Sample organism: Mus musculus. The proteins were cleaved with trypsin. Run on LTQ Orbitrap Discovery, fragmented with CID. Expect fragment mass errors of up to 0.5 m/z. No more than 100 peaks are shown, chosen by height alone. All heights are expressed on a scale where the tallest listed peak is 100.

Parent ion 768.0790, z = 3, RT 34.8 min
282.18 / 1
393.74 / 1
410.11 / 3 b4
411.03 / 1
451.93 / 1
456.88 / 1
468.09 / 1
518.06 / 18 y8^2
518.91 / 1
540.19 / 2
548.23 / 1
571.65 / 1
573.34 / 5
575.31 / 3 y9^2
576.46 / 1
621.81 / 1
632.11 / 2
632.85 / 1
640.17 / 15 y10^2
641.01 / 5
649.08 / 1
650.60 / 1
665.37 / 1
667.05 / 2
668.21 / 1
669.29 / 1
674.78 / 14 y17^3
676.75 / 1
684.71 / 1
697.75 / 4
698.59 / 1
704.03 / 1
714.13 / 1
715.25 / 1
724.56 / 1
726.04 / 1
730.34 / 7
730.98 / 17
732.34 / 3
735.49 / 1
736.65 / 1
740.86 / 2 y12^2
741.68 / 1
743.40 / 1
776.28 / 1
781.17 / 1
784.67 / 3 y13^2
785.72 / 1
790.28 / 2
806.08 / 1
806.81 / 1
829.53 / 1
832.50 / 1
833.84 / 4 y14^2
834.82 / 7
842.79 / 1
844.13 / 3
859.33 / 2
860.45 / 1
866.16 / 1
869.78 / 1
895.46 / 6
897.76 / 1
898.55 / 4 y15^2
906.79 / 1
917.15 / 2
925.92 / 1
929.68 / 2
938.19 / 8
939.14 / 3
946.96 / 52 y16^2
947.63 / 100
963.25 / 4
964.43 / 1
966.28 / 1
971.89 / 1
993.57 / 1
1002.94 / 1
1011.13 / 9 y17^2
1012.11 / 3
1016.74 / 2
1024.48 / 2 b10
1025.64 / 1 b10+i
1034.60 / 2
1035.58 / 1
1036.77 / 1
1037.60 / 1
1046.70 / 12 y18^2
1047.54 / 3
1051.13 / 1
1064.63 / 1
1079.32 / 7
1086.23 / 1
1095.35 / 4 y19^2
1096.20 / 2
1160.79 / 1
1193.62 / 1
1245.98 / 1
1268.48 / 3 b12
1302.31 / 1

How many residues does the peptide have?
20 residues in total.

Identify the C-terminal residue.
The residue is arginine (R).

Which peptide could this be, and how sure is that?
LPAKPEVSSDEDVQYRVITR (prob. 99%)

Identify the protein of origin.
Trifunctional enzyme subunit alpha, mitochondrial (Hadha, Q8BMS1), residues 661 to 680.

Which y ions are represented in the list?
y8, y9, y10, y12, y13, y14, y15, y16, y17, y18 and y19.